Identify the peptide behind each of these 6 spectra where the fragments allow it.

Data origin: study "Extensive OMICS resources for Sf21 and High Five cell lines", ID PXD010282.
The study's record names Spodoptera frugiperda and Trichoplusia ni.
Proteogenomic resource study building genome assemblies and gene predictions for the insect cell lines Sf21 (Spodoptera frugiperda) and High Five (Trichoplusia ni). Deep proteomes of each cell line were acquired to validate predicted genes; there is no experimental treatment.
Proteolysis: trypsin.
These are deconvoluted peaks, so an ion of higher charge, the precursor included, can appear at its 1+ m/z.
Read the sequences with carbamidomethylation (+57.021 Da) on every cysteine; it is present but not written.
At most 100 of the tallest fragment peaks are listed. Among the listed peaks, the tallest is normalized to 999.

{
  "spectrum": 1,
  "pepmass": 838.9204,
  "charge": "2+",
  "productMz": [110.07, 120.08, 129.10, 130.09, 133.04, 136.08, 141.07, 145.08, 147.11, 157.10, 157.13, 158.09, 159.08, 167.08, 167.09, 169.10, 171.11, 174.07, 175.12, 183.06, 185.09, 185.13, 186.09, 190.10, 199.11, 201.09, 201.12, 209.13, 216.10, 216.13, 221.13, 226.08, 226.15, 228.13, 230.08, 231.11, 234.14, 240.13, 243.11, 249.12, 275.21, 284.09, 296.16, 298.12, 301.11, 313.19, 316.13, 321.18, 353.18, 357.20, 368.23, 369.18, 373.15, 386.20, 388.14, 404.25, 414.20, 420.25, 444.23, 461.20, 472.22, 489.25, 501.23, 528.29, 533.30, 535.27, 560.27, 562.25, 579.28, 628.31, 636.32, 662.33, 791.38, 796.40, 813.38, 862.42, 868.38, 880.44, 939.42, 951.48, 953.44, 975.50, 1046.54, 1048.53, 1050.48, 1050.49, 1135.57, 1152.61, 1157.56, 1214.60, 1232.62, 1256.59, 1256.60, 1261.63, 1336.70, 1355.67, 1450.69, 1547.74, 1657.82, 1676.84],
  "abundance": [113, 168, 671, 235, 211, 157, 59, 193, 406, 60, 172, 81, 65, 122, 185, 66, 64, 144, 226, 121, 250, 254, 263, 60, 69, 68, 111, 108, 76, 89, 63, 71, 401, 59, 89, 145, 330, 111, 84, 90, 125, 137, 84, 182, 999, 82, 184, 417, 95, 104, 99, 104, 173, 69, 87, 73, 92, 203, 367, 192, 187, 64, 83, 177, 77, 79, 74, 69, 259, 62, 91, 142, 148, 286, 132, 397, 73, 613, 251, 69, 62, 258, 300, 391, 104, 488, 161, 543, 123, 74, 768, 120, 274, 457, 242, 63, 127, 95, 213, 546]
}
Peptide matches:
#1 KPSMPSPAPFTDVSSK via the M+1 peak - 99%
Elemental formula: C74H118N18O24S
Calculated mass: 1674.8287 Da
Interpreted peaks: 120.08 [imm(F)]; 129.10 [y_1-H2O]; 130.09 [y_1-NH3]; 147.11 [y_1]; 209.13 [b_2-NH3]; 216.13 [y_2-H2O]; 226.15 [b_2]; 234.14 [y_2]; 296.16 [b_3-NH3]; 298.12 [internal-PSM-H2O]; 313.19 [b_3]; 316.13 [internal-PSM]; 321.18 [y_3]; 353.18 [internal-PSPA]; 420.25 [y_4]; 444.23 [b_4]; 461.20 [internal-PFTD]; 535.27 [y_5]; 560.27 [internal-PFTDV]; 628.31 [b_6]; 636.32 [y_6]; 796.40 [b_8]; 880.44 [y_8]; 951.48 [y_9]; 1048.53 [y_10]; 1135.57 [y_11]; 1214.60 [y_12-H2O]; 1232.62 [y_12]; 1256.60 [b_12]; 1355.67 [b_13]; 1450.69 [y_14]; 1547.74 [y_15]

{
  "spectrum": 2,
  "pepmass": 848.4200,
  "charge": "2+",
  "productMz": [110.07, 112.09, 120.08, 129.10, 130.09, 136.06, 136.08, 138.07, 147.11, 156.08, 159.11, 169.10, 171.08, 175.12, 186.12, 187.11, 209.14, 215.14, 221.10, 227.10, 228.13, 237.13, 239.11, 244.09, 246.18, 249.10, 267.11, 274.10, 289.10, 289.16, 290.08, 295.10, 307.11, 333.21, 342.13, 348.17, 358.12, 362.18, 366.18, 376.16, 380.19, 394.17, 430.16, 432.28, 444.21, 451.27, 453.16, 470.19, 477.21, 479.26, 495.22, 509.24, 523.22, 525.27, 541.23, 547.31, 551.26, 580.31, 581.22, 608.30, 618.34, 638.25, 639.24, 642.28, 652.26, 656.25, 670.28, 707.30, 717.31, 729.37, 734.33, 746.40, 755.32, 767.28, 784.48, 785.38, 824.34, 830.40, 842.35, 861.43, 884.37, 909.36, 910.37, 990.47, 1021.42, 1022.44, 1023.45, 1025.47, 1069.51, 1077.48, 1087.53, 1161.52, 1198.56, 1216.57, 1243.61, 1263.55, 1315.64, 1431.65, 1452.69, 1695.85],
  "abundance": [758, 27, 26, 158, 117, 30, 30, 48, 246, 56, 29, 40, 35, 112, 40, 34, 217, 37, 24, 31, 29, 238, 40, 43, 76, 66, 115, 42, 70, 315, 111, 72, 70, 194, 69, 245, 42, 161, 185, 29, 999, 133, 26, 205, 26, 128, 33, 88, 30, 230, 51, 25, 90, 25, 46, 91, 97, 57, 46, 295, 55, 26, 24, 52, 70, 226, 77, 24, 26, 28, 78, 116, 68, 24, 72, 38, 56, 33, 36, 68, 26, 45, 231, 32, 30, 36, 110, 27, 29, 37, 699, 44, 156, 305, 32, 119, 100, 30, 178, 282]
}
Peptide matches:
#1 LEHVEPEDQADVSVK via the M+1 peak - 99%
Elemental formula: C72H115N19O28
Calculated mass: 1693.8159 Da
Protein match: H/ACA ribonucleoprotein complex subunit 2-like protein (LOC118270702, A0A2H1VAY1)
Taxon: Spodoptera frugiperda
Interpreted peaks: 110.07 [imm(H)]; 129.10 [y_1-H2O]; 130.09 [y_1-NH3]; 147.11 [y_1]; 159.11 [internal-VS-CO]; 169.10 [internal-VS-H2O]; 187.11 [internal-VS]; 209.14 [internal-HV-CO]; 215.14 [a_2]; 227.10 [internal-EP]; 237.13 [internal-HV]; 239.11 [internal-EH-CO]; 244.09 [internal-DQ]; 246.18 [y_2]; 249.10 [internal-EH-H2O]; 267.11 [internal-EH]; 333.21 [y_3]; 342.13 [internal-PED]; 348.17 [internal-EHV-H2O]; 362.18 [b_3-H2O]; 366.18 [internal-EHV]; 380.19 [b_3]; 430.16 [internal-DQAD]; 432.28 [y_4]; 451.27 [a_4]; 470.19 [internal-PEDQ]; 479.26 [b_4]; 495.22 [internal-EHVE]; 541.23 [internal-PEDQA]; 547.31 [y_5]; 580.31 [a_5]; 608.30 [b_5]; 618.34 [y_6]; 656.25 [internal-PEDQAD]; 729.37 [y_7-NH3]; 746.40 [y_7]; 861.43 [y_8]; 990.47 [y_9]; 1069.51 [y_10-H2O]; 1077.48 [b_9]; 1087.53 [y_10]; 1198.56 [y_11-H2O]; 1216.57 [y_11]; 1263.55 [b_11]; 1315.64 [y_12]; 1431.65 [b_13-H2O]; 1452.69 [y_13]

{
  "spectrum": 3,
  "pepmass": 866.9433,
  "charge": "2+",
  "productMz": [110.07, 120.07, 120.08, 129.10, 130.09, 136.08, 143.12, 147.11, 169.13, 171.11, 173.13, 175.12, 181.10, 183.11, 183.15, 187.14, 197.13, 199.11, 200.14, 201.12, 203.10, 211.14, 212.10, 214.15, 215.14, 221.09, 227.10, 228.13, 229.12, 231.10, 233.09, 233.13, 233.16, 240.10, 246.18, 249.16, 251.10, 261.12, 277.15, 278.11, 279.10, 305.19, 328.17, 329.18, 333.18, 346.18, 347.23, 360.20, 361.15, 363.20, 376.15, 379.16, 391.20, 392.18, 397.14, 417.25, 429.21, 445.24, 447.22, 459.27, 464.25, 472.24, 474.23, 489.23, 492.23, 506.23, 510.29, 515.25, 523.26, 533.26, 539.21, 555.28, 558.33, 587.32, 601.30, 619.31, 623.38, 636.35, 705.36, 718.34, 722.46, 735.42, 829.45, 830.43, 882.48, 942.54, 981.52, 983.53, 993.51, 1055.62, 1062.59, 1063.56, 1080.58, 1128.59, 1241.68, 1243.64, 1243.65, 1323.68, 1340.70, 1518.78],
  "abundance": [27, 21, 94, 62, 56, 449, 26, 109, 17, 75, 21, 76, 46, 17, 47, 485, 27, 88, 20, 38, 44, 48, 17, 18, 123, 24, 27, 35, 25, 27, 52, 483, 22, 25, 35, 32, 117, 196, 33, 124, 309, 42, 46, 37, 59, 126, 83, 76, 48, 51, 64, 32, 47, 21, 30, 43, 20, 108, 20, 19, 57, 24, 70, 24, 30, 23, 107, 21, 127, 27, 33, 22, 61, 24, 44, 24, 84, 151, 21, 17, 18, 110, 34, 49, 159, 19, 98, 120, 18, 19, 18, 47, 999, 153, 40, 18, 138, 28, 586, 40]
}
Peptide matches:
#1 YDIPYPTFVLYANR via the M+1 peak - 99%
Elemental formula: C84H118N18O22
Calculated mass: 1730.8668 Da
Interpreted peaks: 120.08 [imm(F)]; 136.08 [imm(Y)]; 171.11 [internal-PT-CO]; 175.12 [y_1]; 181.10 [internal-PT-H2O]; 183.15 [internal-IP-CO]; 199.11 [internal-PT]; 201.12 [internal-DI-CO]; 211.14 [internal-IP]; 229.12 [internal-DI]; 233.13 [internal-PY-CO]; 249.16 [internal-LY-CO]; 251.10 [a_2]; 261.12 [internal-PY]; 277.15 [internal-LY]; 279.10 [b_2]; 328.17 [internal-PTF-H2O]; 346.18 [internal-PTF]; 360.20 [y_3]; 392.18 [b_3]; 445.24 [internal-PTFV]; 489.23 [b_4]; 506.23 [y_4-NH3]; 523.26 [y_4]; 558.33 [internal-PTFVL]; 619.31 [y_5-NH3]; 636.35 [y_5]; 705.36 [internal-PYPTFV]; 735.42 [y_6]; 882.48 [y_7]; 983.53 [y_8]; 1063.56 [y_9-NH3]; 1080.58 [y_9]; 1243.65 [y_10]; 1323.68 [y_11-NH3]; 1340.70 [y_11]

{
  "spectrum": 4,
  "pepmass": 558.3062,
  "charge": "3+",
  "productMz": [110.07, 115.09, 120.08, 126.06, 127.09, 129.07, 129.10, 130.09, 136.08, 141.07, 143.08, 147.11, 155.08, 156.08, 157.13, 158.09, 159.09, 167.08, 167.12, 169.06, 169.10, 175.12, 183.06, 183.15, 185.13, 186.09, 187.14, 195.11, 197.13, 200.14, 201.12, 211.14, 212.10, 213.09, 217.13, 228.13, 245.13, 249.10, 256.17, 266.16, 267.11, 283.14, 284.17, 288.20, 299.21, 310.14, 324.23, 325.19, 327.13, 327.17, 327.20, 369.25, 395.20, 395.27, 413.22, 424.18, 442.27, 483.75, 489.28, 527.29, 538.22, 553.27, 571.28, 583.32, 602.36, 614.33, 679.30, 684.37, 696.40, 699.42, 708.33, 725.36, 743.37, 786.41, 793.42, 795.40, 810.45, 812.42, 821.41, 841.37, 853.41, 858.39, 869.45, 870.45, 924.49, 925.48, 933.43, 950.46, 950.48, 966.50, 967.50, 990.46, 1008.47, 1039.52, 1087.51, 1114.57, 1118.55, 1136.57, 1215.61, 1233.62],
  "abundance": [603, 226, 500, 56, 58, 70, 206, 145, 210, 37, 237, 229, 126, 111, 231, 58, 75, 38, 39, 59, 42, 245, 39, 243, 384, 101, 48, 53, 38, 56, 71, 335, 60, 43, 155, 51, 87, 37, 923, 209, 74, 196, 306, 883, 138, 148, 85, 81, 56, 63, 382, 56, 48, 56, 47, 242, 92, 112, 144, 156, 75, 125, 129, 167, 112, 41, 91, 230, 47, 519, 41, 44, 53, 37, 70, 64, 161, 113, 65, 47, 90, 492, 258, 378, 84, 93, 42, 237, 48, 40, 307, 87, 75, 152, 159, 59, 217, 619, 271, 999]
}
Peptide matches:
#1 AALALPPN(deam)NNLGLEHK - 50%
#2 AALALPPNN(deam)NLGLEHK - 45%
Too few site-determining ions to place the modification firmly.
Interpreted peaks (best match): 110.07 [imm(H)]; 115.09 [a_2]; 129.10 [y_1-H2O]; 130.09 [y_1-NH3]; 143.08 [b_2]; 147.11 [y_1]; 256.17 [b_3]; 266.16 [y_2-H2O]; 284.17 [y_2]; 299.21 [a_4]; 310.14 [internal-PPN(deam)]; 327.13 [internal-PN(deam)N]; 327.20 [b_4]; 369.25 [internal-ALAL]; 395.20 [y_3-H2O]; 395.27 [internal-LALP]; 413.22 [y_3]; 424.18 [internal-PPN(deam)N]; 538.22 [internal-PPN(deam)NN]; 583.32 [y_5]; 696.40 [y_6]; 793.42 [y_7-NH3]; 810.45 [y_7]; 924.49 [y_8]; 1039.52 [y_9]; 1118.55 [y_10-H2O]; 1136.57 [y_10]; 1215.61 [y_11-H2O]; 1233.62 [y_11]

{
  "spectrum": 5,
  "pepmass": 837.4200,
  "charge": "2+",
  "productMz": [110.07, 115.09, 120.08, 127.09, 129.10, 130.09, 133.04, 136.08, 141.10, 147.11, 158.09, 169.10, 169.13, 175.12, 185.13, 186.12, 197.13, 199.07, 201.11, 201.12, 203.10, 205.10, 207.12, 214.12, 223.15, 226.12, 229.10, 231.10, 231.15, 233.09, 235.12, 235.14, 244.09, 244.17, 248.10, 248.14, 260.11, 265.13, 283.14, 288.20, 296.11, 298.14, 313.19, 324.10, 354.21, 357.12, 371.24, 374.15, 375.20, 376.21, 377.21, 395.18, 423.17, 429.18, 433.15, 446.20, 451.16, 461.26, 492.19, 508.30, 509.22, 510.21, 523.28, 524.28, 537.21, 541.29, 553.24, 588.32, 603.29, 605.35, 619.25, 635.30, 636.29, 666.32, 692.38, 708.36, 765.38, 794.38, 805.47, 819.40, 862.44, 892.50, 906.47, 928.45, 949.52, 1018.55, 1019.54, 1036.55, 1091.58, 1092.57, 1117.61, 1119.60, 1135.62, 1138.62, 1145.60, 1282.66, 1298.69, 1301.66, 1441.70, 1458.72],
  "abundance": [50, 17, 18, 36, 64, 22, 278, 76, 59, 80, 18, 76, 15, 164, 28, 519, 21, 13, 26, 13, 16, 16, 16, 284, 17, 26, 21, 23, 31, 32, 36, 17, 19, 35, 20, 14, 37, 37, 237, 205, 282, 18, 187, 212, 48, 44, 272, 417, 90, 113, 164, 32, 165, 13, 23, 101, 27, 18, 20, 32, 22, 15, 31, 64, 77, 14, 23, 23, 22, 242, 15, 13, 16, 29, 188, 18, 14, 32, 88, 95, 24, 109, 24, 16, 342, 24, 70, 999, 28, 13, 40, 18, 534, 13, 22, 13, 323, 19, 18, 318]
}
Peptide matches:
#1 NVCYVSGSLSPHPVR via the M+2 peak - 99%
Elemental formula: C72H114N22O22S
Calculated mass: 1670.8199 Da
Interpreted peaks: 110.07 [imm(H)]; 133.04 [imm(C(cam))]; 136.08 [imm(Y)]; 158.09 [y_1-NH3]; 169.13 [internal-PV-CO]; 175.12 [y_1]; 186.12 [a_2]; 197.13 [internal-PV]; 201.12 [internal-SL]; 207.12 [internal-PH-CO]; 214.12 [b_2]; 235.12 [internal-PH]; 260.11 [internal-VC]; 296.11 [internal-CY-CO]; 324.10 [internal-CY]; 354.21 [y_3-NH3]; 357.12 [b_3-NH3]; 371.24 [y_3]; 374.15 [b_3]; 423.17 [internal-VCY]; 508.30 [y_4]; 537.21 [b_4]; 588.32 [y_5-NH3]; 605.35 [y_5]; 619.25 [b_5-NH3]; 692.38 [y_6]; 805.47 [y_7]; 892.50 [y_8]; 949.52 [y_9]; 1018.55 [y_10-H2O]; 1019.54 [y_10-NH3]; 1036.55 [y_10]; 1117.61 [y_11-H2O]; 1135.62 [y_11]; 1298.69 [y_12]; 1441.70 [y_13-NH3]; 1458.72 [y_13]

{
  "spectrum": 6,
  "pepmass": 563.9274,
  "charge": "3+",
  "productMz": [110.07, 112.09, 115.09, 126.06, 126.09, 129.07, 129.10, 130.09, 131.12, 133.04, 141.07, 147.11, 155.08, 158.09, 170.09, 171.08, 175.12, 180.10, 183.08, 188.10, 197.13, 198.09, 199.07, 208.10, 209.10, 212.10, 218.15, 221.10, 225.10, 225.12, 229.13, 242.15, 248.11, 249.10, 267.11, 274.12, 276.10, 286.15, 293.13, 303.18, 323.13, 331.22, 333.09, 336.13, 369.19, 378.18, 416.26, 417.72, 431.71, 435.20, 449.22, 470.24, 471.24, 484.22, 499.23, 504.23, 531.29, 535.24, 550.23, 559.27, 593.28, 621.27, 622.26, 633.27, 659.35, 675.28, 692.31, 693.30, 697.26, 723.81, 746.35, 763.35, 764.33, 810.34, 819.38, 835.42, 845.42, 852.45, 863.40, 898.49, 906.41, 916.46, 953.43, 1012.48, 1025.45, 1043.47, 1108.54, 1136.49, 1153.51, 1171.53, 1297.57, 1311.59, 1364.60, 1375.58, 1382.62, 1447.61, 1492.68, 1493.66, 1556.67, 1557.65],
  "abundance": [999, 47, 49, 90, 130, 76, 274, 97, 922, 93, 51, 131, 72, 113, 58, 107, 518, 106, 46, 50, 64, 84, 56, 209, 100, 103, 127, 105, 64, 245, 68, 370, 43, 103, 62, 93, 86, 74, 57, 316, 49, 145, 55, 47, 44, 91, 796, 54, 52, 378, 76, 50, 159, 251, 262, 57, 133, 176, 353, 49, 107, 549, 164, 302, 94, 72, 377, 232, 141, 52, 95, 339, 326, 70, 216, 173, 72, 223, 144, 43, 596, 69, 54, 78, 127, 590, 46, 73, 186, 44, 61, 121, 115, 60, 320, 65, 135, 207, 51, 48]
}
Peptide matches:
#1 QSSAQHAAVLM(ox)N(deam)GCAK - 90%
Elemental formula: C67H112N22O25S2
Calculated mass: 1688.7610 Da
Interpreted peaks: 110.07 [imm(H)]; 129.10 [y_1-H2O]; 130.09 [y_1-NH3]; 133.04 [imm(C(cam))]; 147.11 [y_1]; 188.10 [a_2]; 198.09 [b_2-H2O]; 199.07 [b_2-NH3]; 218.15 [y_2]; 242.15 [internal-AAV]; 333.09 [internal-N(deam)GC]; 378.18 [y_3]; 431.71 [b_9-H2O(2+)]; 435.20 [y_4]; 484.22 [b_5-H2O]; 550.23 [y_5]; 621.27 [b_6-H2O]; 622.26 [b_6-NH3]; 633.27 [y_6-CH4SO]; 692.31 [b_7-H2O]; 693.30 [b_7-NH3]; 697.26 [y_6]; 746.35 [y_7-CH4SO]; 763.35 [b_8-H2O]; 764.33 [b_8-NH3]; 810.34 [y_7]; 845.42 [y_8-CH4SO]; 863.40 [b_9-NH3]; 1171.53 [y_11-NH3]